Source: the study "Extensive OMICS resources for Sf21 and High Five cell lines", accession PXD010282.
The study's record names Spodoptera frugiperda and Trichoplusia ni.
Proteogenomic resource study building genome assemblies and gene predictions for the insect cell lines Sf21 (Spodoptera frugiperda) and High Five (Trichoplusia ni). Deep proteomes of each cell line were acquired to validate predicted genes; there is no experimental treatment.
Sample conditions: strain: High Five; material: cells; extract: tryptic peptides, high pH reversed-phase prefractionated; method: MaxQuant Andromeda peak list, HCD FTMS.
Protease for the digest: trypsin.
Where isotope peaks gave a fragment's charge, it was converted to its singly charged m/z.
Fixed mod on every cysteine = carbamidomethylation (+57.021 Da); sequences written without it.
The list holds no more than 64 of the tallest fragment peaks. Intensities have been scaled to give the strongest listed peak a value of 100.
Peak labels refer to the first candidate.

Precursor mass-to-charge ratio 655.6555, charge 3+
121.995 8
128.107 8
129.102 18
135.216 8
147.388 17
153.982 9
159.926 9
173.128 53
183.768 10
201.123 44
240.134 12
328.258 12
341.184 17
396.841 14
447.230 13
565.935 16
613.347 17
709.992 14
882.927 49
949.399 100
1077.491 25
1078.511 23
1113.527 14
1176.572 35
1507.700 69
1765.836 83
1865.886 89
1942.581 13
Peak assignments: {"447.230": "y4", "949.399": "y10", "1077.491": "y11 +K", "1176.572": "y12 +V", "1507.700": "y15 +TTE", "882.927": "y18++ +GTV", "1865.886": "y19 +T", "201.123": "b2 +VT", "240.134": "b3-H2O", "341.184": "b4-H2O", "173.128": "a2"}
Putative peptide: VTGTVTTEVKGEGSGDNTGR (prob. 0.90)
PTMs: none
Molecular formula: C78H133N25O34
Mass error: -0.0 ppm
Bonds covered: 7 of 19
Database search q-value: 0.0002
Residues whose order the peaks leave open: G3-V5, T6-E8, G11-D16, N17-R20